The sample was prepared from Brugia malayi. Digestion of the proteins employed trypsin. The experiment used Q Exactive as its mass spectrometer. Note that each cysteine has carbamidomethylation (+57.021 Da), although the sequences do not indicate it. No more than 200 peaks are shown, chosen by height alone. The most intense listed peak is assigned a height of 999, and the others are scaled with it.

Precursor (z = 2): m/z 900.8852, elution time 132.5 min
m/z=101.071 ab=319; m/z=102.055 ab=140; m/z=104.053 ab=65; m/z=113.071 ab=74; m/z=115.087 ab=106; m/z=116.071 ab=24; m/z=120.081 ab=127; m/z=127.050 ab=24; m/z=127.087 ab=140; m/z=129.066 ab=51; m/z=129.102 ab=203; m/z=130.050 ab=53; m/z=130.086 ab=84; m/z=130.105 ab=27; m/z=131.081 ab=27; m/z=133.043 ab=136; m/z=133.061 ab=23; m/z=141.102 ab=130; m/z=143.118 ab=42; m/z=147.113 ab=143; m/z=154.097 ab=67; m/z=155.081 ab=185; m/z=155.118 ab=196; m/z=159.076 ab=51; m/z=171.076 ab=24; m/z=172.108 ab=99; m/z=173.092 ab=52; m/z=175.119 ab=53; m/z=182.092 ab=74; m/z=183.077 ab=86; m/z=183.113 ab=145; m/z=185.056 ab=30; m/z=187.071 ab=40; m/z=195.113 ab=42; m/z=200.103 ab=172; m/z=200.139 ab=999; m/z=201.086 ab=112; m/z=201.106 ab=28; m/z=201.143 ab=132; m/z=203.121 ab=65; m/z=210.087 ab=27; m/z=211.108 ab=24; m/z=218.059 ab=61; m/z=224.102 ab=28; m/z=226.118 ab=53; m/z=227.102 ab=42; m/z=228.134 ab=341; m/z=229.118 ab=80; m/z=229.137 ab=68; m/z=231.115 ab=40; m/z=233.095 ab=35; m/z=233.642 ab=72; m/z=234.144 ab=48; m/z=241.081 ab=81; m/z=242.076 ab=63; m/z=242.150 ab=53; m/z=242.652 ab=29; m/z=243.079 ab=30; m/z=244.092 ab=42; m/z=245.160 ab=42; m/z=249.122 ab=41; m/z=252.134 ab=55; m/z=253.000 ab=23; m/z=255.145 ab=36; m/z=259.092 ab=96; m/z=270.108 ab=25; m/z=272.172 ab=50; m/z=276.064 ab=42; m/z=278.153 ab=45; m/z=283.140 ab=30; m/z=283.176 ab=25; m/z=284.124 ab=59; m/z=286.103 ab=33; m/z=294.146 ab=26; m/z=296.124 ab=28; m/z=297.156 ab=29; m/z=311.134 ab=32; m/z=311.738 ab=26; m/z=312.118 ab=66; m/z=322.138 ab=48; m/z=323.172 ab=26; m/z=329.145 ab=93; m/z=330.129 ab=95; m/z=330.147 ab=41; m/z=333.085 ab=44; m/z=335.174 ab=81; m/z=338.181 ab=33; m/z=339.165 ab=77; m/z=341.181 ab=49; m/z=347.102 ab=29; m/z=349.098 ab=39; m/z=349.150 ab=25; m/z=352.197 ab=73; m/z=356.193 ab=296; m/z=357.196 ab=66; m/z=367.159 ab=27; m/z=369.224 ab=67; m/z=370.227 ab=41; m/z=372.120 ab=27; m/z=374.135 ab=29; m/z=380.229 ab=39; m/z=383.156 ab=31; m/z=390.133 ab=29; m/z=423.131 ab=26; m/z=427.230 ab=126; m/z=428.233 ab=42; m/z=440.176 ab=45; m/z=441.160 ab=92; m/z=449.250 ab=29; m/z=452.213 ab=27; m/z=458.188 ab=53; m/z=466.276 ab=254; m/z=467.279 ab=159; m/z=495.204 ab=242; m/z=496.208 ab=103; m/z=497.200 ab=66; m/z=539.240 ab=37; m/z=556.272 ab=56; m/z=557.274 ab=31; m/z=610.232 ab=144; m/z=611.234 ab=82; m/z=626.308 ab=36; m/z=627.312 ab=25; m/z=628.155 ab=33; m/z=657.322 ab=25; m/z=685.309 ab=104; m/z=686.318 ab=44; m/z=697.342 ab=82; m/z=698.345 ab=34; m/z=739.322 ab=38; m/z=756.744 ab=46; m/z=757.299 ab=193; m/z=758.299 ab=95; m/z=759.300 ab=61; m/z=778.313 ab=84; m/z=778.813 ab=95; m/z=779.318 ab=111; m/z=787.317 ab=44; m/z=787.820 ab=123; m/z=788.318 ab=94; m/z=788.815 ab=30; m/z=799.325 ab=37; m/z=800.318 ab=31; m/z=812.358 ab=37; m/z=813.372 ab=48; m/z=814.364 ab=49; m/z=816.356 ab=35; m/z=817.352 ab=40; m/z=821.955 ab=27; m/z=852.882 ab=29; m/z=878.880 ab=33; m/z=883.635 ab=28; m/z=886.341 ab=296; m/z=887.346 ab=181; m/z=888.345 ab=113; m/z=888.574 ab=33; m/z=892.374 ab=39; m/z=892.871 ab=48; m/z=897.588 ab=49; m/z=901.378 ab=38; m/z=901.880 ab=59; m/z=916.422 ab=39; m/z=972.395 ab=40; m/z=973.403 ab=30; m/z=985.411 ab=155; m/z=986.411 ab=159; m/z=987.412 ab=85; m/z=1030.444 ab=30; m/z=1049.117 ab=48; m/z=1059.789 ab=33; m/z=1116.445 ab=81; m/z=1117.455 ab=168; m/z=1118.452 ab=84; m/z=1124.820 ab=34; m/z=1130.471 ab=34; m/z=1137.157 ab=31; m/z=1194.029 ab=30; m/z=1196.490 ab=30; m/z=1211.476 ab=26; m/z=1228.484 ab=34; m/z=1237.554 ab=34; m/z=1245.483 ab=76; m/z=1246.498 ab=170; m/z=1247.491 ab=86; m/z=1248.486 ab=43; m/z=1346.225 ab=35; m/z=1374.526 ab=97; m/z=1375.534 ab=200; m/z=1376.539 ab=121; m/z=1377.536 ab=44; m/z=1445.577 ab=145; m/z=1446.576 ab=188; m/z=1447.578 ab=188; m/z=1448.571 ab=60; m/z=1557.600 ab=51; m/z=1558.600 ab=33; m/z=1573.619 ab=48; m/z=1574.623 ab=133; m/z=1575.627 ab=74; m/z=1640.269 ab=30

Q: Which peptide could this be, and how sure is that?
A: NIQAEEMVEFDCGMK
How sure: 0.99

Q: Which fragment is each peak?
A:
mz,ion
200.139,a2
228.134,b2
101.071,imm(Q)
886.341,y7
356.193,b3
495.204,y4
129.102,y1-H2O
757.299,y6
1446.576,y12 13C
1447.578,y12 13C2
887.346,y7 13C
986.411,y8 13C
985.411,y8
1445.577,y12
610.232,y5
147.113,y1
102.055,imm(E)
133.043,imm(C(cam))
201.143,a2 13C
120.081,imm(F)
427.230,b4
888.345,y7 13C2
779.318,y13-H2O++ 13C2
685.309,b6
496.208,y4 13C
1374.526,y11
758.299,y6 13C
330.129,internal-AEE
778.813,y13-H2O++ 13C
329.145,internal-QAE
987.412,y8 13C2
778.313,y13-H2O++
130.086,y1-NH3
611.234,y5 13C
335.174,y3
1116.445,y9
339.165,b3-NH3
1245.483,y10
229.137,b2 13C
357.196,b3 13C
312.118,internal-AEE-H2O
104.053,imm(M)
759.300,y6 13C2
1448.571,y12 13C3
556.272,b5
458.188,internal-QAEE
892.871,precursor-NH3++ 13C
1573.619,y13
278.153,y2
787.317,y13++
333.085,internal-DCG
686.318,b6 13C
428.233,b4 13C
330.147,internal-QAE 13C
349.098,internal-CGM
892.374,precursor-NH3++
799.325,b7-NH3
539.240,b5-NH3
816.356,b7
338.181,b3-H2O
311.134,internal-QAE-H2O
557.274,b5 13C
390.133,internal-EEM
130.105,y1-H2O 13C
372.120,internal-EEM-H2O
423.131,internal-FDC
657.322,a6
211.108,b2-NH3

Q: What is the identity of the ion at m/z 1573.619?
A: m/z 1573.619 is assigned as y13, that is, the last 13 residues (QAEEMVEFDCGMK), charge 1+.

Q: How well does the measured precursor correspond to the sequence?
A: Calculated m/z 900.8837 implies an error of +1.7 ppm.

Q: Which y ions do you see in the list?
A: y1, y2, y3, y4, y5, y6, y7, y8, y9, y10, y11, y12 and y13.

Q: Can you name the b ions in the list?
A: b2, b3, b4, b5, b6 and b7.